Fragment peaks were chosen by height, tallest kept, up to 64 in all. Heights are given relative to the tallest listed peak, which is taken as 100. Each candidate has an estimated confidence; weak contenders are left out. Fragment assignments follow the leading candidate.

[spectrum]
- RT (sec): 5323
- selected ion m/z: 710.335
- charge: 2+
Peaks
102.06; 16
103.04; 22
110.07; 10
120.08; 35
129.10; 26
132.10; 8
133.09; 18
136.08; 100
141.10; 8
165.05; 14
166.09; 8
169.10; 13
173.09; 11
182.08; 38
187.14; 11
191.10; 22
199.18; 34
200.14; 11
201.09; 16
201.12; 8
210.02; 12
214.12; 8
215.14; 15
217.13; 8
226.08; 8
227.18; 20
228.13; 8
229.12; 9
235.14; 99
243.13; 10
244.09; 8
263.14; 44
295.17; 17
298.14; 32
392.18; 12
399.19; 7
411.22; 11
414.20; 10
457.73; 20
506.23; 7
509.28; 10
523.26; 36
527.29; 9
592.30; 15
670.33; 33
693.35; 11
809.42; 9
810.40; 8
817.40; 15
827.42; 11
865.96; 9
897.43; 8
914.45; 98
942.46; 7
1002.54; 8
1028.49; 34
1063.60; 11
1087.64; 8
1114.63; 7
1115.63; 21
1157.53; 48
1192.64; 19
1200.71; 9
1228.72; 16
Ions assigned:
* 182.08 = y1
* 523.26 = y4
* 670.33 = y5
* 817.40 = y6
* 914.45 = y7
* 457.73 = y7++
* 1028.49 = y8
* 1157.53 = y9
* 263.14 = b2
* 392.18 = b3
* 506.23 = b4
* 235.14 = a2
* 201.12 = int VE-CO
* 226.08 = int EN-H2O
* 229.12 = int VE
* 244.09 = int EN
* 102.06 = imm. E
* 120.08 = imm. F
* 136.08 = imm. Y
Best hit: YVENPFFGQRY (0.99)
Modified residues: none
Molecular formula: C68H90N16O18
Calculated monoisotopic mass: 1418.6619 Da
Cleavages seen: 7 of 10
Species: Homo sapiens
Precursor neutral mass: 1418.655 Da

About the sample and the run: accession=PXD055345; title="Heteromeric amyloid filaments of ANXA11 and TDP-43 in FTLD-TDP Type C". organism=Homo sapiens. Sample conditions: material: prefrontal cortex, sarkosyl-insoluble filament extract; clinical group: FTLD-TDP type C; extract: sarkosyl-insoluble, chymotrypsin digest; fraction: 2. Peptides were generated by digestion with chymotrypsin. Instrument used: Q Exactive Plus. Fragmentation used: HCD.